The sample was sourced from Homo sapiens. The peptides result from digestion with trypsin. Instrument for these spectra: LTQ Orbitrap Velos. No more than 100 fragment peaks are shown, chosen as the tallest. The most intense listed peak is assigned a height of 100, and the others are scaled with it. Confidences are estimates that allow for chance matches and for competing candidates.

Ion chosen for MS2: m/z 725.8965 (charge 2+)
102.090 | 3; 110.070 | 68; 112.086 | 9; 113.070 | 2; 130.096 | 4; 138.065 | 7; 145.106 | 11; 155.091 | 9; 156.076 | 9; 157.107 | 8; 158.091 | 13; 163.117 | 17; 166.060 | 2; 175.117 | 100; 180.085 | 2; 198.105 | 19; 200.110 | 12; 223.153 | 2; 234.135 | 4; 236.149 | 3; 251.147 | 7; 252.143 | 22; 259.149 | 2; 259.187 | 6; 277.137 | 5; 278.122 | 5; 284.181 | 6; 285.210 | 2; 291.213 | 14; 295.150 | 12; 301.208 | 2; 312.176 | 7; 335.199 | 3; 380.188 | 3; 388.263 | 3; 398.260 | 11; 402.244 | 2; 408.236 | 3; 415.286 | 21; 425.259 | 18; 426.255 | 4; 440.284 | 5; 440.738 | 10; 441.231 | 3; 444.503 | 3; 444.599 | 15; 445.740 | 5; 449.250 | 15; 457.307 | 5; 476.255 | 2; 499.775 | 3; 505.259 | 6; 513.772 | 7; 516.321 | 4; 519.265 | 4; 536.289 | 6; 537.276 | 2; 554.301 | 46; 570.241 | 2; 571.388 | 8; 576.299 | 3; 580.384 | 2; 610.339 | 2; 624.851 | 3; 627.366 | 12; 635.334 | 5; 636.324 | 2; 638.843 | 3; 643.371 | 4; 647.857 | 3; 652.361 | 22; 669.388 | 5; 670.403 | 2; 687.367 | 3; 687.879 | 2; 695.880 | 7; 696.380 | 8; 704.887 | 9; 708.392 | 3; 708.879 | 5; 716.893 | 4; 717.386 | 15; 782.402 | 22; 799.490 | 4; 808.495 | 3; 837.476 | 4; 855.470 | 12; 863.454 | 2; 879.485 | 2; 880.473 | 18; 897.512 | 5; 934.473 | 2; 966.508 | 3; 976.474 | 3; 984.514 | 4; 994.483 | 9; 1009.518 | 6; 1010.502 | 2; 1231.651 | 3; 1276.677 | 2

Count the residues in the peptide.
Peptide length = 10 residues.

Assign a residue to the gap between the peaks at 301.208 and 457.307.
The spacing comes out at 156.099. That corresponds to arginine (R), residue mass 156.101.

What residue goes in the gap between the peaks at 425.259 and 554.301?
Subtraction gives 129.042, which matches the residue mass of glutamate (E) (129.043).

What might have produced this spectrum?
[iTRAQ4plex]-RRPDLDEIHR
ID confidence: 0.90
Competing matches: none found

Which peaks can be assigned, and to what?
mz,ion
110.070,immonium H
112.086,immonium R-NH3
145.106,intact tag
157.107,y1-H2O
158.091,y1-NH3
175.117,y1
223.153,IH-CO internal
251.147,IH internal
295.150,y2-NH3
301.208,b1
312.176,y2
380.188,EIH internal
408.236,y3-NH3
425.259,y3
440.284,b2-NH3
440.738,b6-NH3++
449.250,b6++
457.307,b2
505.259,b7-NH3++
513.772,b7++
536.289,y4-H2O
537.276,y4-NH3
554.301,y4
570.241,PDLDE internal
638.843,b9++
652.361,b4-NH3
669.388,b4
670.403,b4 13C
716.893,parent-H2O++
717.386,parent-NH3++
782.402,y6
879.485,b6-H2O
880.473,b6-NH3
976.474,y8-H2O
994.483,y8
1009.518,b7-NH3
1276.677,b9

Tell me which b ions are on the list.
b1, b2, b4, b6, b7 and b9.

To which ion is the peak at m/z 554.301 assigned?
You are looking at y4 at m/z 554.301, which corresponds to the last 4 residues (EIHR), charge 1+.

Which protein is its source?
Zinc finger protein 593 (ZNF593, O00488), residues 24 to 33.

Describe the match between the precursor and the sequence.
Calculation gives m/z 725.9034, hence an error of -9.5 ppm.